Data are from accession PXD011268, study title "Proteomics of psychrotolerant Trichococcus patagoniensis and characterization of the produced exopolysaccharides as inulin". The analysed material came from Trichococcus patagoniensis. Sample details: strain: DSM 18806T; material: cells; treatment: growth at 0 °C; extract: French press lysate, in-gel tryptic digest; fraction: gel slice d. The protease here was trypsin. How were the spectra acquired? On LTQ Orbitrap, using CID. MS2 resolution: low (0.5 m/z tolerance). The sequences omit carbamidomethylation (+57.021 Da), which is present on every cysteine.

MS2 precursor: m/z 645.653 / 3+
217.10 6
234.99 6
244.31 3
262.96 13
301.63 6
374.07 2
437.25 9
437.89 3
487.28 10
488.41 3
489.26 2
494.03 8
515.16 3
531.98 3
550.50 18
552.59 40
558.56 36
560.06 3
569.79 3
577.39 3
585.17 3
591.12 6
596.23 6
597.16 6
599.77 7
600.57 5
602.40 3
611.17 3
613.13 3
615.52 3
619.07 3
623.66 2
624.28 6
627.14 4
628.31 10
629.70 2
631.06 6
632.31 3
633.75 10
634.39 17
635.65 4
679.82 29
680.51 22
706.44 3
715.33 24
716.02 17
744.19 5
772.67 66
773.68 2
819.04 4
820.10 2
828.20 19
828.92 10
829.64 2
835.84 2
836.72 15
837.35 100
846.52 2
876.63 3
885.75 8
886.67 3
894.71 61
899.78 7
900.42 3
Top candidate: FDENACVIIRDDKSPR
Confidence: secure
Lower-ranked matches: none
Mods: only the fixed ones | Chemical formula: C81H131N25O28S | Matched intensity: 53% | Bonds covered: 9 of 15 | Protein match: Large ribosomal subunit protein uL14 (rplN, A0A2T5IP84) | Taxon: Trichococcus patagoniensis | Measured neutral mass: 1933.937 Da | Order not fixed by the main ion series: C6-V7, R10-D11, K13-R16
Ion assignments: y14++ at 837.35; y13++ at 772.67; y15++ at 894.71; y14+++ at 558.56; y11++ at 679.82; y12++ at 715.33; y9++ at 550.50; b2 at 262.96; y4 at 487.28; y7++ at 437.25; y5 at 602.40; y4 isotope at 488.41